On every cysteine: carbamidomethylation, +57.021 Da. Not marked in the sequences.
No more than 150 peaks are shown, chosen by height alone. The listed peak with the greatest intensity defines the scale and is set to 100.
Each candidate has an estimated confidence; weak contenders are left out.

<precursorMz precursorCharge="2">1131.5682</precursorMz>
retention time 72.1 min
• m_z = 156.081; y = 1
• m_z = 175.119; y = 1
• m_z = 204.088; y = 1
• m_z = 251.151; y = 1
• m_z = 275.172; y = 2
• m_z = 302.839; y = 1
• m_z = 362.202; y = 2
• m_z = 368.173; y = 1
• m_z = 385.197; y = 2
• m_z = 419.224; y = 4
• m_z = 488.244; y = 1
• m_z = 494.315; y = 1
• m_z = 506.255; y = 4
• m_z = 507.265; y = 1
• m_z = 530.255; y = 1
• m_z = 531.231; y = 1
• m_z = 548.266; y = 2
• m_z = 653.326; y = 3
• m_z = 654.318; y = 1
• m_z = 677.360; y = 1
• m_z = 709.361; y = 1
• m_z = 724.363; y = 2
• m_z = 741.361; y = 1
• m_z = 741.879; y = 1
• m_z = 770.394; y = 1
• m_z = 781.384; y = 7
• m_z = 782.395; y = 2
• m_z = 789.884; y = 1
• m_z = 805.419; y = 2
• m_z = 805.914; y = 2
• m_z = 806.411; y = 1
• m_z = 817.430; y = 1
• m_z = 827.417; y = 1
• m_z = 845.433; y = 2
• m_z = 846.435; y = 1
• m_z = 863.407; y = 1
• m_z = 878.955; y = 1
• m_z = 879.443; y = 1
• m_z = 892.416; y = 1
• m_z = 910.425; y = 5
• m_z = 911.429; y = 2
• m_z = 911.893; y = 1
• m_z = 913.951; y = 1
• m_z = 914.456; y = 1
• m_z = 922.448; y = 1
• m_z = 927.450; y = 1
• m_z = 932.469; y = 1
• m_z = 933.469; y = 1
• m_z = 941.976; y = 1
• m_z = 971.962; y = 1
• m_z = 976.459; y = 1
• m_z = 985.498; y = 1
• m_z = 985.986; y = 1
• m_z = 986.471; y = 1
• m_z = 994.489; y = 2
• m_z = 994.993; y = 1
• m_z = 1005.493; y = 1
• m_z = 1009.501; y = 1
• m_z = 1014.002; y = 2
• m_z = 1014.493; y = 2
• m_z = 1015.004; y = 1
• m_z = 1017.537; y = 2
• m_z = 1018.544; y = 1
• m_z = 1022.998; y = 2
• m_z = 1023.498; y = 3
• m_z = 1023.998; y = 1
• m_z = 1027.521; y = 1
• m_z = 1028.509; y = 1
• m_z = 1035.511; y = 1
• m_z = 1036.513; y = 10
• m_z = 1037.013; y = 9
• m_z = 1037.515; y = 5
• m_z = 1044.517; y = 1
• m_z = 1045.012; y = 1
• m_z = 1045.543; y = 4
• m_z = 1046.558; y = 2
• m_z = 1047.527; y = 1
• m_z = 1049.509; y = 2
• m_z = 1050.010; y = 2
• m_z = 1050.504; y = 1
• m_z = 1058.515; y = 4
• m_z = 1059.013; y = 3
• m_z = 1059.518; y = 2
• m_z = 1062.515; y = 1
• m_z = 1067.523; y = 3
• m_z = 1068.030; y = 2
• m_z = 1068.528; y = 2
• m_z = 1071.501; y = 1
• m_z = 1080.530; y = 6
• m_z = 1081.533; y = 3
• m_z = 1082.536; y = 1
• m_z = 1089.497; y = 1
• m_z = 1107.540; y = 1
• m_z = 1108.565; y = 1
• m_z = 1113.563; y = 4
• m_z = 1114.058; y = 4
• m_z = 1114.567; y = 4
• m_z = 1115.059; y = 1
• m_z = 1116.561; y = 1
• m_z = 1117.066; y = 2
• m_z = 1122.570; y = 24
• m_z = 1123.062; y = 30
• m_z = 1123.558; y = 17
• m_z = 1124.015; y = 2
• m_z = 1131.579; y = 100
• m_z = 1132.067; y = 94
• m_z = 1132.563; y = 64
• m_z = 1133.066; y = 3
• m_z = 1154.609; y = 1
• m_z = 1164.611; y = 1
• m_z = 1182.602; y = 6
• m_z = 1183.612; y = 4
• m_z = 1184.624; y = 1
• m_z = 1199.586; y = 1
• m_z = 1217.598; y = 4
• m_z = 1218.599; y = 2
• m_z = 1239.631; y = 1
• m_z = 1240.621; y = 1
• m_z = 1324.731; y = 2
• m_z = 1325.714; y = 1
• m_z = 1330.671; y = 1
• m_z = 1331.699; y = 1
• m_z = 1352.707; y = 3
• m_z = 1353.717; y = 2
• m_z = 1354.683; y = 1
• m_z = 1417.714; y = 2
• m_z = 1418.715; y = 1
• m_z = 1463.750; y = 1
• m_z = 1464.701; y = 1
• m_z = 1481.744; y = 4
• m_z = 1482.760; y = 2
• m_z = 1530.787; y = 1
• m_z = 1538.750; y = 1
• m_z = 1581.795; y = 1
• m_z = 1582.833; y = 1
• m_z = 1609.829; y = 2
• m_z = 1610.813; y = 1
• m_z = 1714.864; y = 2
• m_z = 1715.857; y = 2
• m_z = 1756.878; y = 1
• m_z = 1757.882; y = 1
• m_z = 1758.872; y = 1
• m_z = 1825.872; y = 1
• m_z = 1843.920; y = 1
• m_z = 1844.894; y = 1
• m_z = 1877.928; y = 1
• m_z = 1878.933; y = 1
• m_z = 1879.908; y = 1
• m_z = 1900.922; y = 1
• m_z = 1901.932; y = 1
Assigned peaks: y3 +GAK at 275.172 | y4 +S at 362.202 | y5 +G at 419.224 | y6 +S at 506.255 | y7 +F at 653.326 | y8 +A at 724.363 | y9 +G at 781.384 | y10 +E at 910.425 | y11 +I at 1023.498 | y12 +G at 1080.530 | y13 +H at 1217.598 | y14 +L at 1330.671 | y15 +S at 1417.714 | y15(2+) at 709.361 | y16 +L at 1530.787 | y18 +PS at 1714.864 | y19 +Y at 1877.928 | y20(2+) +R at 1017.537 | b2 +(+42.01)-WR at 385.197 | b3 +Y at 548.266 | b6 +PSL at 845.433 | b7 +S at 932.469 | b8 +L at 1045.543 | b9 +H at 1182.602 | b10 +G at 1239.631 | b11 +I at 1352.707 | b12 +E at 1481.744 | b13 +G at 1538.750 | b14 +A at 1609.829 | b14(2+) at 805.419 | b15 +F at 1756.878 | b15(2+) at 878.955 | b16 +S at 1843.920 | b16(2+) at 922.448 | b17 +G at 1900.922 | b18(2+) +S at 994.489 | b19(2+) +G at 1022.998 | b20(2+) +A at 1058.515 | y6-18 at 488.244 | y10-18 at 892.416 | y11-18 at 1005.493 | y12-18 at 1062.515 | y13-18 at 1199.586 | b2-17 at 368.173 | b3-18 at 530.255 | b3-17 at 531.231 | b6-18 at 827.417 | b7-18 at 914.456 | b8-18 at 1027.521 | b8-17 at 1028.509 | b9-18 at 1164.611 | b12-18 at 1463.750 | b12-17 at 1464.701 | b16-18 at 1825.872 | b16-17(2+) at 913.951 | b17-18(2+) at 941.976 | b18-18(2+) at 985.498 | b18-17(2+) at 985.986 | b19-18(2+) at 1014.002 | b20-18(2+) at 1049.509 | a6 at 817.430 | a9 at 1154.609 | precursor-18(2+) at 1122.570 | LH internal at 251.151 | b14(2+) M+1 at 805.914 | b14(2+) M+2 at 806.411 | b6 M+1 at 846.435 | y10 M+1 at 911.429 | b7 M+1 at 933.469 | b18(2+) M+1 at 994.993 | b20-18(2+) M+1 at 1050.010 | b20-18(2+) M+2 at 1050.504 | b20(2+) M+1 at 1059.013 | b20(2+) M+2 at 1059.518 | y12 M+1 at 1081.533 | y12 M+2 at 1082.536 | precursor-18(2+) M+1 at 1123.062 | precursor-18(2+) M+2 at 1123.558 | b9 M+1 at 1183.612 | b9 M+2 at 1184.624 | y13 M+1 at 1218.599 | b11 M+1 at 1353.717 | y15 M+1 at 1418.715 | b12 M+1 at 1482.760 | y18 M+1 at 1715.857 | b15 M+1 at 1757.882 | b15 M+2 at 1758.872 | y19 M+1 at 1878.933 | b17 M+1 at 1901.932
Best candidate: (+42.01)-WRYPSLSLHGIEGAFSGSGAK
Confidence: 0.85
Close rivals: none close
Calculated monoisotopic mass: 2261.1229 Da
Share of listed intensity explained: 39%
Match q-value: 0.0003
Source protein: Cytosolic non-specific dipeptidase (Cndp2, Q9D1A2)
Species: Mus musculus
Neutral mass: 2261.122 Da

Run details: The biological material was derived from Mus musculus. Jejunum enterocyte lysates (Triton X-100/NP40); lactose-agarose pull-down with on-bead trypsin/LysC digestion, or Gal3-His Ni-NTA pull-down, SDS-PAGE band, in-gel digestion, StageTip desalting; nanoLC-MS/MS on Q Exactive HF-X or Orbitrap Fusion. The sample: strain: C57BL/6; material: jejunum enterocytes. Protease used: trypsin. MS/MS fragmentation: HCD.